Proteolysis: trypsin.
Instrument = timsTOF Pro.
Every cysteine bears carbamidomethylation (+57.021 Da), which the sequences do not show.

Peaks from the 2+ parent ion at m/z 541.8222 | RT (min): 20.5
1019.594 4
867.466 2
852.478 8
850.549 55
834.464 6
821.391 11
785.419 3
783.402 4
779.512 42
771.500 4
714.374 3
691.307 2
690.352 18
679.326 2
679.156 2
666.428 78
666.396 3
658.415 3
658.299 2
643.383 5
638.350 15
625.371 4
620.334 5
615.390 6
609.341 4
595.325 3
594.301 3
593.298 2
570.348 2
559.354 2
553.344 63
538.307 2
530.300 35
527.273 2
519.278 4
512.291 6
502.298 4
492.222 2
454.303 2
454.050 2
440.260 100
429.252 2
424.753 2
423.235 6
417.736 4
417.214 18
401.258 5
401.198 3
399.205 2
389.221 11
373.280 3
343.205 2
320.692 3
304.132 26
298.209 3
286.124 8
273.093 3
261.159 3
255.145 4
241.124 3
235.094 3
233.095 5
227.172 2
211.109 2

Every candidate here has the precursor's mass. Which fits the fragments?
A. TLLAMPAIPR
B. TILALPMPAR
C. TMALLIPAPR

Pick C, TMALLIPAPR. Matched ions (b and y): 2 for A, 1 for B and 11 for C.

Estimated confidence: 0.99
Fragment assignments: 343.205 = y3, 440.260 = y4, 553.344 = y5, 666.428 = y6, 779.512 = y7, 850.549 = y8, 233.095 = b2, 304.132 = b3, 417.214 = b4, 530.300 = b5, 643.383 = b6, 255.145 = y2-NH3, 423.235 = y4-NH3, 286.124 = b3-H2O, 399.205 = b4-H2O, 512.291 = b5-H2O, 625.371 = b6-H2O, 389.221 = a4, 615.390 = a6, 298.209 = internal ALL, 429.252 = internal MALL